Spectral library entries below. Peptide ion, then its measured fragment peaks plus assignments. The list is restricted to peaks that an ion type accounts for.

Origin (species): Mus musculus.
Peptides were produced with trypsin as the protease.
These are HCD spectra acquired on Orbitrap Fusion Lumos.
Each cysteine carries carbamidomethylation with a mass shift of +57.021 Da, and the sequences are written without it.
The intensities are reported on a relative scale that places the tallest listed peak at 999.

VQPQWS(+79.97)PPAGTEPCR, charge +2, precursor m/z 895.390
169.097|105 = internal PA / 175.118|116 = y1 / 198.123|94 = internal QP-CO / 211.106|66 = b2-NH3 / 226.118|526 = internal QP / 228.134|147 = b2 / 230.113|320 = internal AGT / 412.200|89 = internal PQW / 432.201|199 = y3 / 492.732|122 = y9++
732.838|204 = y13-H3PO4++ / 781.820|139 = y13++ / 790.343|136 = y7 / 887.406|223 = y8 / 966.439|117 = y9-H2O / 984.455|999 = y9 / 1053.484|210 = y10-H3PO4 / 1239.552|476 = y11-H3PO4 / 1464.658|157 = y13-H3PO4
Chance of being right: 99%

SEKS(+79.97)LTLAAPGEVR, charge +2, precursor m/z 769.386
175.118|757 = y1 / 217.081|199 = b2 / 226.119|216 = internal APG / 240.133|249 = internal AAP / 274.186|195 = y2 / 284.123|223 = internal PGE / 557.302|667 = y5 / 628.340|497 = y6 / 699.378|660 = y7 / 812.461|684 = y8
883.479|249 = b9-H3PO4 / 913.506|614 = y9 / 1026.603|322 = y10 / 1095.611|999 = y11-H3PO4
Chance of being right: 99%